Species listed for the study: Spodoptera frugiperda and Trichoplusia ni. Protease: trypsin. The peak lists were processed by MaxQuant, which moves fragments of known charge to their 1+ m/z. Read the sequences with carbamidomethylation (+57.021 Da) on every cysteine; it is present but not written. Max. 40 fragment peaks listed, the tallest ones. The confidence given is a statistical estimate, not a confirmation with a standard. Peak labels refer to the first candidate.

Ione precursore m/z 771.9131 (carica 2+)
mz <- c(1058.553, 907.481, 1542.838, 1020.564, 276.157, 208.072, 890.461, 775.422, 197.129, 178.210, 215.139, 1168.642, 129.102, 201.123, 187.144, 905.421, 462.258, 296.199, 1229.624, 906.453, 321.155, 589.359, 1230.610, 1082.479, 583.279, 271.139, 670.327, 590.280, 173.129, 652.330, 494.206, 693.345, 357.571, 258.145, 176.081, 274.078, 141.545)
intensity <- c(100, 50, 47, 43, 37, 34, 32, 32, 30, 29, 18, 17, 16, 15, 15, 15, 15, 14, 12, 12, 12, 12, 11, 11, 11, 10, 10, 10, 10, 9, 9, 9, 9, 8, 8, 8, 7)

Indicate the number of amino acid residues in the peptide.
14 residues.

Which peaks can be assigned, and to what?
y2 at 276.16, y5 at 589.36, y6 at 775.42, y7 at 890.46, y9 at 1058.55, y11 at 1229.62, b2 at 215.14, y2-H2O at 258.15, b2-H2O at 197.13, b3-H2O at 296.20, a2 at 187.14, internal-TV-CO at 173.13, internal-TV at 201.12, internal-VGN at 271.14

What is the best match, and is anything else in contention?
ITVGNPAN[Deamidated]WLSIKE
Probability correct: 0.98
Close rivals: none found

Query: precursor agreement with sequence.
The calculated m/z equals 771.9118; accordingly, the error equals +1.7 ppm.

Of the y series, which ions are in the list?
y2, y5, y6, y7, y9 and y11.